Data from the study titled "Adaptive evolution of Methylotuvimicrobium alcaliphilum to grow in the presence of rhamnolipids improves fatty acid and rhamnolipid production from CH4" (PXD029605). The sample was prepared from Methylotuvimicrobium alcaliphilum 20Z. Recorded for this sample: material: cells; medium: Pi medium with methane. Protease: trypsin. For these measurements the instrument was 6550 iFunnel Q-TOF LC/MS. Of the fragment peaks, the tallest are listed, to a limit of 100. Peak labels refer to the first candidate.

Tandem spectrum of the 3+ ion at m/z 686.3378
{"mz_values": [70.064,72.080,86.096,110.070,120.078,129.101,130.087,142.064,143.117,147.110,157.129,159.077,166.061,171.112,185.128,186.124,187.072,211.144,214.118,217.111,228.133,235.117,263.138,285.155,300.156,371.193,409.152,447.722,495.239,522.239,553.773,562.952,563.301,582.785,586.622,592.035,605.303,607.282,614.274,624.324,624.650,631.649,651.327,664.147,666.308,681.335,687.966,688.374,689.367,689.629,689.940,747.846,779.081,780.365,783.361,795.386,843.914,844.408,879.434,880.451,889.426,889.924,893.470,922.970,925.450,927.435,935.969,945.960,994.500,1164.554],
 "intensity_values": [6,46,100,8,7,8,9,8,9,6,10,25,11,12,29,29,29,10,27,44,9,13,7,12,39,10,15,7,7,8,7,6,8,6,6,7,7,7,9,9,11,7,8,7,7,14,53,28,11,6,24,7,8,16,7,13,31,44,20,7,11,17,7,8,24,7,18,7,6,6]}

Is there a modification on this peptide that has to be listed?
No modification to report.

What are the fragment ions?
70.06,imm P
86.10,imm L/I
110.07,imm H
129.10,y1-H2O
130.09,y1-NH3
159.08,a2
186.12,y2-H2O
187.07,b2
300.16,b3
371.19,b4
582.79,b11(2+)
586.62,y15(3+)
605.30,b6
651.33,y5
780.37,y6
795.39,y13(2+)
843.91,y14(2+)
879.43,y15(2+)
927.44,b16(2+)
935.97,y16(2+)
994.50,y8
1164.55,b11

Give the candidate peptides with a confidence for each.
1. DALAPHISEETLEFHYGK 0.99